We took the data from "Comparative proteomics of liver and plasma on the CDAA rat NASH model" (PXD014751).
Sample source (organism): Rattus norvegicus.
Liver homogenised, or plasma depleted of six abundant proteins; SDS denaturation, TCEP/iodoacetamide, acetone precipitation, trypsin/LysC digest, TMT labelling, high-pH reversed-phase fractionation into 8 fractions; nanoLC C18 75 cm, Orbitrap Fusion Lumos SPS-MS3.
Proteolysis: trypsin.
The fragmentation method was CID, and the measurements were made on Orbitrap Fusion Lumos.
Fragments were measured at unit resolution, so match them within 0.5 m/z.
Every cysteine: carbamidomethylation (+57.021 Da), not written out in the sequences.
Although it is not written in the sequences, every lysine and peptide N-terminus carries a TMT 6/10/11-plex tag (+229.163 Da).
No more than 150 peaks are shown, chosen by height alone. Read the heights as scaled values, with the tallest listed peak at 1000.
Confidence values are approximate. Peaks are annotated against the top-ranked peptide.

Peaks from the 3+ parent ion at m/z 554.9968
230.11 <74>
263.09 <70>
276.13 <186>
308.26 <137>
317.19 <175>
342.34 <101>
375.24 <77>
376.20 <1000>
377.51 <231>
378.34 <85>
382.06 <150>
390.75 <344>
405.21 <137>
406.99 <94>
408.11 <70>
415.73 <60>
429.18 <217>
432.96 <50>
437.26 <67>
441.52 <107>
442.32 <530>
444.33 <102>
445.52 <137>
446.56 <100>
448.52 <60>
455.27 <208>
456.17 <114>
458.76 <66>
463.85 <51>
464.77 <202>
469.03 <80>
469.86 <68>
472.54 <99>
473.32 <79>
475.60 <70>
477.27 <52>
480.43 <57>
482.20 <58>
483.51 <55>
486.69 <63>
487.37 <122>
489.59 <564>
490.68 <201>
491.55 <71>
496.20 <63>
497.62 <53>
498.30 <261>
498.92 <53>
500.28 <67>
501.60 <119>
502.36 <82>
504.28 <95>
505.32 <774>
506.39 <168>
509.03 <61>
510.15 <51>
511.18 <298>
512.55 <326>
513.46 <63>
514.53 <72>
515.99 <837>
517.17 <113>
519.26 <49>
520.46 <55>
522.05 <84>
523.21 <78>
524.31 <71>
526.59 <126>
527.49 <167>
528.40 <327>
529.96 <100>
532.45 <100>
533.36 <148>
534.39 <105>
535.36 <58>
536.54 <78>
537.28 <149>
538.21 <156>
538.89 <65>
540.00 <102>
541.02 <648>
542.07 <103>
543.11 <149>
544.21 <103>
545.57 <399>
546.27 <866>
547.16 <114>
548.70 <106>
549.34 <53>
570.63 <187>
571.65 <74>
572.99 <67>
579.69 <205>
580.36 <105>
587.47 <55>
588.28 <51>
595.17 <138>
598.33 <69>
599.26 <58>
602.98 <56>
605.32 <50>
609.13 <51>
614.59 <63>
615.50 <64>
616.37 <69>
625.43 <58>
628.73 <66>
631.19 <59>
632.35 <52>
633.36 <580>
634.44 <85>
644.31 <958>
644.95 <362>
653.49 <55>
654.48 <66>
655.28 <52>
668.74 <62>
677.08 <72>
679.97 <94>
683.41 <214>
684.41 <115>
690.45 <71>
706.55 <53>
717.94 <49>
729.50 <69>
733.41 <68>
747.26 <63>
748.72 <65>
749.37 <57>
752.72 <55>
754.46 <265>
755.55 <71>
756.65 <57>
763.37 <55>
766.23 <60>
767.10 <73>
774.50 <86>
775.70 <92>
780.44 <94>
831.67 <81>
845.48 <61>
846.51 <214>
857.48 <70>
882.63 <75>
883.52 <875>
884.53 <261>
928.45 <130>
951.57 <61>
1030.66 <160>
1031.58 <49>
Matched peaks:
376.20	y1
505.32	y2
633.36	y3
317.19	y3^2
780.44	y4
390.75	y4^2
455.27	y5^2
683.41	b4
754.46	b5
883.52	b6
442.32	b6^2
1030.66	b7
515.99	b7^2
644.31	b9^2
506.39	y2 M+1
634.44	y3 M+1
684.41	b4 M+1
755.55	b5 M+1
884.53	b6 M+1
1031.58	b7 M+1
Candidate: LQVLAEFQEK (confidence 99%)
Chemical formula: C71[13C]8H129N15[15N]2O21; Matched intensity: 34%; Bond coverage: 6 of 9